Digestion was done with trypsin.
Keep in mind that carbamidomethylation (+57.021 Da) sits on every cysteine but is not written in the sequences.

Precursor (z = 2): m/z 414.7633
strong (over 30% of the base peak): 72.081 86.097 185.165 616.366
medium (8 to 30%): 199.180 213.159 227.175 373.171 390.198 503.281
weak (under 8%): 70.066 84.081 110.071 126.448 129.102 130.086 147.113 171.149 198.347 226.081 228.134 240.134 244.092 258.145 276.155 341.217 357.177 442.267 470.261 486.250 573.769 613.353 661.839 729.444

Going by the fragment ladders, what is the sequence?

Precursor record: m/z 414.7633 | charge 2+ | neutral mass 827.512 Da.

From the C-terminus, the y series, with water plus one proton (19.018) as its origin:
y1 147.113: +128.095 = K
y2 276.155: +129.042 = E
y3 390.198: +114.043 = N
y4 503.281: +113.083 = L/I
y5 616.366: +113.085 = L/I
y6 729.444: +113.078 = L/I
Intact peptide (MH+) less the final y ion: 99.08 = V

The match is the peptide VILINEK. Its calculated mass is 827.512 Da. The steps do not tell L from I, so the letters chosen there are not shown by the ladders.

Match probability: 99%
Peak identities: a(2) = 185.17, imm L/I = 86.10, imm V = 72.08, y(5) = 616.37, y(3) = 390.20, b(2) = 213.16, y(4) = 503.28, int. IL-CO = 199.18, y(3)-NH3 = 373.17, int. IL = 227.18, y(2) = 276.16, int. NE = 244.09, int. LIN = 341.22, y(6) = 729.44, y(1)-H2O = 129.10, y(1) = 147.11, y(2)-H2O = 258.15, imm K-NH3 = 84.08, int. INE = 357.18, int. LINE = 470.26, int. IN = 228.13, y(1)-NH3 = 130.09, y(4)-NH3 = 486.25, int. NE-H2O = 226.08